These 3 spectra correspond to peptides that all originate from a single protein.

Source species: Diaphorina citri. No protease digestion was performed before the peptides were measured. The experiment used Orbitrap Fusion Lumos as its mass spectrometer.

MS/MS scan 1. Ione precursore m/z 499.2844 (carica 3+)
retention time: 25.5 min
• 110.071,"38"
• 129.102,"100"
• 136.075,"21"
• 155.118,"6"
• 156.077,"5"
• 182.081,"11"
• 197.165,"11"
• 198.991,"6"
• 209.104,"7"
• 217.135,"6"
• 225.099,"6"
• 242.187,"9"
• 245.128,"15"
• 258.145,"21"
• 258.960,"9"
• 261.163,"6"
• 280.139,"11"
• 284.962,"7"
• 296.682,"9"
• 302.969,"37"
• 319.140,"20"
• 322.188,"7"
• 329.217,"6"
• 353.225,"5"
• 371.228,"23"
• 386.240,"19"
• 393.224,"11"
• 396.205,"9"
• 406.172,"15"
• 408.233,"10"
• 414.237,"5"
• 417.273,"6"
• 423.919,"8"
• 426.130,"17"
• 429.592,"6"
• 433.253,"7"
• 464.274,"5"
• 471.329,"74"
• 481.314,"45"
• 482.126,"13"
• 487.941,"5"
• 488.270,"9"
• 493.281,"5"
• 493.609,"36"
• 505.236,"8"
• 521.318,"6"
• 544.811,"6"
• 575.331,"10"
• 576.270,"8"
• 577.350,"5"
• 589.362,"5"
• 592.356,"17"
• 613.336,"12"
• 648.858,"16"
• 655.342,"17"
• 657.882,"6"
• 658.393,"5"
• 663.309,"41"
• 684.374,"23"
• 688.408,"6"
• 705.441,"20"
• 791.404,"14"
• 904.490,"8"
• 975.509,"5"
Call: KAAHLALKSAVSHY
Assignment confidence: firm, 99%
Assigned peaks: 110.071 (imm H) | 136.075 (imm Y) | 182.081 (y1) | 209.104 (int(AH)) | 225.099 (int(SH)) | 242.187 (int(LK)) | 258.145 (int(SAV)) | 261.163 (b5++) | 280.139 (int(AAH)) | 296.682 (b6++) | 319.140 (y2) | 322.188 (int(AHL)) | 329.217 (int(LKS)) | 353.225 (b7++) | 386.240 (int(KSAV)) | 393.224 (int(AAHL)) | 396.205 (y7++) | 406.172 (y3) | 408.233 (b4) | 417.273 (b8++) | 488.270 (y9++) | 493.281 (precursor-H2O+++) | 493.609 (precursor-NH3+++) | 505.236 (y4) | 521.318 (b5) | 544.811 (y10++) | 575.331 (b6-NH3) | 576.270 (y5) | 589.362 (b12++) | 592.356 (b6) | 613.336 (y11++) | 648.858 (y12++) | 657.882 (b13++) | 663.309 (y6) | 684.374 (y13++) | 688.408 (b7-NH3) | 705.441 (b7) | 791.404 (y7) | 904.490 (y8)

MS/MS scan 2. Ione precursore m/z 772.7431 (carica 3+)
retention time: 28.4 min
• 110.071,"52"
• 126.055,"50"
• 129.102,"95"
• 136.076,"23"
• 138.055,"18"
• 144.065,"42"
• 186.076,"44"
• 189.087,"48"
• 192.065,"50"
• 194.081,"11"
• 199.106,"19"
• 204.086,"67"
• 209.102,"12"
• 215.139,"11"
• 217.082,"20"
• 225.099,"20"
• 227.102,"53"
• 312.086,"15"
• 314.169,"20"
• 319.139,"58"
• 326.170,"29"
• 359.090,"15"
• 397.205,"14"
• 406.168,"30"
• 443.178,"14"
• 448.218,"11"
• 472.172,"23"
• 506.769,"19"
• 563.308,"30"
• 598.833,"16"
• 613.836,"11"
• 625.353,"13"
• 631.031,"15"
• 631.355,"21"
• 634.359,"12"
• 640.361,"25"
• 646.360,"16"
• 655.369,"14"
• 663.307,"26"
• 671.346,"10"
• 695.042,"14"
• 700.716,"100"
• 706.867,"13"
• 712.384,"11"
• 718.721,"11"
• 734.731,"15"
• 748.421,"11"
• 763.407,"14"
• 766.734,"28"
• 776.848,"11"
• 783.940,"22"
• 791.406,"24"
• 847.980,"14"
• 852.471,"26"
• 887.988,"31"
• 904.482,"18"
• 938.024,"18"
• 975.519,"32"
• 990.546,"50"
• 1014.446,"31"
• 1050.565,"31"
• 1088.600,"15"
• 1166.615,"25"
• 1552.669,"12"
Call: DTPEVAHAKAAHLALKSAVSHY
Assignment confidence: firm, 99%
Assigned peaks: 110.071 (imm H) | 136.076 (imm Y) | 189.087 (a2) | 217.082 (b2) | 319.139 (y2) | 326.170 (int(PEV)) | 397.205 (int(PEVA)) | 406.168 (y3) | 443.178 (b4) | 663.307 (y6) | 671.346 (b13++) | 700.716 (y20+++) | 706.867 (b14++) | 748.421 (y14++) | 763.407 (b15++) | 766.734 (precursor-H2O+++) | 783.940 (y15++) | 791.406 (y7) | 852.471 (y16++) | 887.988 (y17++) | 904.482 (y8) | 975.519 (y9) | 990.546 (b20-H2O++) | 1050.565 (y20++) | 1088.600 (y10)

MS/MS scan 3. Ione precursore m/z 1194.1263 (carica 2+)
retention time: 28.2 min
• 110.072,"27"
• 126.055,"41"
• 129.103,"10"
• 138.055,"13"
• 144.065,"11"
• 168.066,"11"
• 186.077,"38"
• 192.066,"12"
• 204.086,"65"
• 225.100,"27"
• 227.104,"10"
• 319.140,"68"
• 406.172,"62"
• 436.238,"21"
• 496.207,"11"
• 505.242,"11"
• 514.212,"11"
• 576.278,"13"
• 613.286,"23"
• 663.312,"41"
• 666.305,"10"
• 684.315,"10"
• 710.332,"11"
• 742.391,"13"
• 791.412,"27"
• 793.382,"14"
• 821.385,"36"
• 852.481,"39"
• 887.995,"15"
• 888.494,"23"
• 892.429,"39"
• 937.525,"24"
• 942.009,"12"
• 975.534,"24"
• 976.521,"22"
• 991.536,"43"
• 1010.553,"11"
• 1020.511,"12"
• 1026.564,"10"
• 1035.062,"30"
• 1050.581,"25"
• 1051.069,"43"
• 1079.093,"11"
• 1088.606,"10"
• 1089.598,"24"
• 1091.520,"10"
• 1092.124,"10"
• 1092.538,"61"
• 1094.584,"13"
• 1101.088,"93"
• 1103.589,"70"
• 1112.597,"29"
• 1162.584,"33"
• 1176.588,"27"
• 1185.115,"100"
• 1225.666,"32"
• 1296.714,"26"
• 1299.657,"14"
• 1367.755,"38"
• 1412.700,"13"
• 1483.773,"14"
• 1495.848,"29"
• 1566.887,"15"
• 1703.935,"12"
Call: ADTPEVAHAKAAHLALKSAVSHY
Assignment confidence: firm, 99%
Assigned peaks: 110.072 (imm H) | 225.100 (int(SH)) | 227.104 (int(PE)) | 319.140 (y2) | 406.172 (y3) | 496.207 (b5-H2O) | 505.242 (y4) | 514.212 (b5) | 576.278 (y5) | 613.286 (b6) | 663.312 (y6) | 666.305 (b7-H2O) | 684.315 (b7) | 742.391 (b15++) | 791.412 (y7) | 793.382 (a8) | 821.385 (b8) | 852.481 (y16++) | 887.995 (y17++) | 888.494 (y17++ isotope) | 892.429 (b9) | 937.525 (y18++) | 942.009 (b19++) | 975.534 (y9) | 991.536 (b20++) | 1020.511 (b10) | 1026.564 (b21-NH3++) | 1035.062 (b21++) | 1050.581 (y20++) | 1088.606 (y10) | 1094.584 (b22-H2O++) | 1101.088 (y21++) | 1103.589 (b22++) | 1162.584 (b12) | 1185.115 (precursor-H2O++) | 1225.666 (y11) | 1296.714 (y12) | 1299.657 (b13) | 1367.755 (y13) | 1412.700 (b14) | 1483.773 (b15) | 1495.848 (y14) | 1566.887 (y15) | 1703.935 (y16)

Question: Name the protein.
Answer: RNA-binding protein 14-like (LOC103514029, A0A3Q0J847).

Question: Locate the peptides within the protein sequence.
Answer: ADTPEVAHAKAAHLALKSAVSHY (183-205), DTPEVAHAKAAHLALKSAVSHY (184-205), KAAHLALKSAVSHY (192-205).

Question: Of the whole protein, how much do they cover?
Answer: Sequence coverage: 23/567 residues, 4%.